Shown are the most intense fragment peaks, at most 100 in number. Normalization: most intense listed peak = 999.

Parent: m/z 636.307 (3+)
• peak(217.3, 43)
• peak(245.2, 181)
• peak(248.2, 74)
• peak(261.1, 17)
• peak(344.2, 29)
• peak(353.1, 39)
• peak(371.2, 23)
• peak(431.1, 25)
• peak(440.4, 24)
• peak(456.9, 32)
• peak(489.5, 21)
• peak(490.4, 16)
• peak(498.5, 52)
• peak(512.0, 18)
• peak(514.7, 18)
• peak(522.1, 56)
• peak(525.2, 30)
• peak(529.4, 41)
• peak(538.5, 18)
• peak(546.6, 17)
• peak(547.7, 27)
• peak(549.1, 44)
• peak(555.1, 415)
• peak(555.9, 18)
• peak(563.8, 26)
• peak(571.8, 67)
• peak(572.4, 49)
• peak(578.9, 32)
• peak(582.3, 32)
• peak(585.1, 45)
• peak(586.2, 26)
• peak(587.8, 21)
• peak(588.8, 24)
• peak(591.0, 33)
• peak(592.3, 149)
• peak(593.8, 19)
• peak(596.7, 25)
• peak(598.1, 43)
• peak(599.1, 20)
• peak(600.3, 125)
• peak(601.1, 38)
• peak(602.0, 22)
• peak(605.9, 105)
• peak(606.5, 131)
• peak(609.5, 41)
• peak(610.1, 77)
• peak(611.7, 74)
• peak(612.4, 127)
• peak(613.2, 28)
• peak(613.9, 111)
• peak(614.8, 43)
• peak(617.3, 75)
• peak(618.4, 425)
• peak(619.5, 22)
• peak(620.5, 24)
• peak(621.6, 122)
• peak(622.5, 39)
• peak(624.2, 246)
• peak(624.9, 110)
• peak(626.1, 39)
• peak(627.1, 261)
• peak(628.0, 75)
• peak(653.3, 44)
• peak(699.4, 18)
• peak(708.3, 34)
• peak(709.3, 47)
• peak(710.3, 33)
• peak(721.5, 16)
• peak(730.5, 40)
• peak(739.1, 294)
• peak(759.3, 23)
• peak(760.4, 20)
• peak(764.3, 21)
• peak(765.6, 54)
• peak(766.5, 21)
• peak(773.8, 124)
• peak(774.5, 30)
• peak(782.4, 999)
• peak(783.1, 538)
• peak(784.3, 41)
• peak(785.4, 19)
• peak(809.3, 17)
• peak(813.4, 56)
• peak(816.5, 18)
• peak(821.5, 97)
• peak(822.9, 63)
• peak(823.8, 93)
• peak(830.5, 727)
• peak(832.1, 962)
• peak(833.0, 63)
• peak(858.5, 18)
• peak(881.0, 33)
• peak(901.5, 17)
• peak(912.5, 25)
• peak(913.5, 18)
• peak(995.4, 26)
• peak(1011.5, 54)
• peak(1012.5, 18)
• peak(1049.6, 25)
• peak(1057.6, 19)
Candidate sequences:
* DEVSGNNLYVYYIETK [0.99]
Calculated monoisotopic mass: 1905.8996 Da
Matched intensity: 39%
Bond coverage: 4 of 15
Stretches of unproven order: D1-E2, G5-E14, T15-K16
Peak identities: b2 245.2; y2 248.2; b3 344.2; b4 431.1; y12^2+ 739.1; y13-17^2+ or y13-18^2+ 773.8; y13^2+ 782.4; b14-18^2+ 821.5; b14^2+ 830.5; y14^2+ 832.1

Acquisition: The biological material was derived from Saccharomyces cerevisiae. The sample: material: daughter cells; treatment: alpha-factor synchronization; time: one cell cycle after G1 release; fraction: fraction 8. Enzyme used for proteolysis: trypsin. Source instrument: LTQ Orbitrap. Low-resolution MS/MS; allow 0.5 m/z on fragment masses.